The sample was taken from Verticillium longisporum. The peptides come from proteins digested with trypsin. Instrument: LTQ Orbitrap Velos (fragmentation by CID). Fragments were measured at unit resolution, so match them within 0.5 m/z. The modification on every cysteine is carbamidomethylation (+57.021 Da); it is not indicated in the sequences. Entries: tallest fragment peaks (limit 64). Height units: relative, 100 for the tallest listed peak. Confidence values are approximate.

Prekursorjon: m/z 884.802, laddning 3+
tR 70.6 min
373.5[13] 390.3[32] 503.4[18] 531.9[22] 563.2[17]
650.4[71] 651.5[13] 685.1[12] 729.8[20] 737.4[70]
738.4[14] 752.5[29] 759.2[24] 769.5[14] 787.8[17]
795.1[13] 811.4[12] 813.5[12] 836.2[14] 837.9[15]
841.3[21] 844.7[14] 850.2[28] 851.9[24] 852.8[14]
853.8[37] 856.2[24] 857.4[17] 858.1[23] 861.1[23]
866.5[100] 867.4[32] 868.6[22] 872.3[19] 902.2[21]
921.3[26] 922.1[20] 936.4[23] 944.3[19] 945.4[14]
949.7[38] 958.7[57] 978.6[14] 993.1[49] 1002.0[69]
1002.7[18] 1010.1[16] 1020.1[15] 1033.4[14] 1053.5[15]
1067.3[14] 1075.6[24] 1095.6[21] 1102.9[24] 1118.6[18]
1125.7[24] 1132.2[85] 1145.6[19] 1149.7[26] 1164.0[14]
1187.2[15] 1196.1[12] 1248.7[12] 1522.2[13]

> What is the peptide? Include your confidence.
FLSEHPPAVTDPIVDIAISFLQDK
Est. probability: 0.99
Runners-up: none

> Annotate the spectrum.
y3 390.3
y4 503.4
y5 650.4
y5 isotope 651.5
y13++ 729.8
y6 737.4
y6 isotope 738.4
b14++ 752.5
y14++ 787.8
y15++ 837.9
b16++ 866.5
b17++ 902.2
y8 921.3
b18-H2O++ 949.7
b18++ 958.7
b9 978.6
b19-H2O++ 993.1
b19++ 1002.0
y19++ 1020.1
b20++ 1075.6
b21++ 1132.2
y10 1149.7
b22-H2O++ 1187.2
b22++ 1196.1
y11 1248.7

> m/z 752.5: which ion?
Ion b14++ is the peak at m/z 752.5: the first 14 residues (FLSEHPPAVTDPIV), charge 2+.

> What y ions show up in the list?
y3, y4, y5, y6, y8, y10, y11, y13, y14, y15 and y19.

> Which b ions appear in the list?
b9, b14, b16, b17, b18, b19, b20, b21 and b22.

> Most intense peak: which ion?
mz=866.5; ion=b16++; description=the first 16 residues (FLSEHPPAVTDPIVDI), charge 2+